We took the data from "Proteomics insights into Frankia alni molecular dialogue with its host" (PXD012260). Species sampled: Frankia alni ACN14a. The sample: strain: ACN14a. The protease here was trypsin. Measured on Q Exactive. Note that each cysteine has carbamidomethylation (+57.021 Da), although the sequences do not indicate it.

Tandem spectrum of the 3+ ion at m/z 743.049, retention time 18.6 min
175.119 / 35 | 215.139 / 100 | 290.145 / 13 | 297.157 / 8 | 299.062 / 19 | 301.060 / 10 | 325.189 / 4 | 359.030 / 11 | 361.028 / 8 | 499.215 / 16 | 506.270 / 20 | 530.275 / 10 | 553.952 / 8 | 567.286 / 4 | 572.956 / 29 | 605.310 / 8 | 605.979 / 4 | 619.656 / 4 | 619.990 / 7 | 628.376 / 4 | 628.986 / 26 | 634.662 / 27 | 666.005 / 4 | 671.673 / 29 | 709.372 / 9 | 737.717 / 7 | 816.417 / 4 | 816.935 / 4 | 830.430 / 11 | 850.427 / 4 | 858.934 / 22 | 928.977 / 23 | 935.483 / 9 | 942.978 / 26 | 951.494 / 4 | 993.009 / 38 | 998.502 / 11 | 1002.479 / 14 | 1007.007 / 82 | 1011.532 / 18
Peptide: LRRPSTANDAPTHNGAGPAQPV
Match confidence: probable, 90%
Competing matches: nothing close
Mods: none
Elemental formula: C93H151N33O31
Backbone bonds with an ion: 6 of 21
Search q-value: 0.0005
From protein: Membrane protease subunit, stomatin/prohibitin homolog (FRAAL4044, Q0RII2)
Taxon: Frankia alni
Order not shown by the fragments: L1-D9, A10-H13, N14-A16, P18-A19, P21-V22
Interpreted peaks:
215.139	y_2
297.157	int(PAQ)
325.189	y_3-H2O
506.270	b_9^2+
709.372	b_13^2+
830.430	b_16^2+
850.427	b_17-NH3^2+
858.934	b_17^2+
942.978	b_19^2+
998.502	b_20-NH3^2+
1007.007	b_20^2+
1011.532	b_9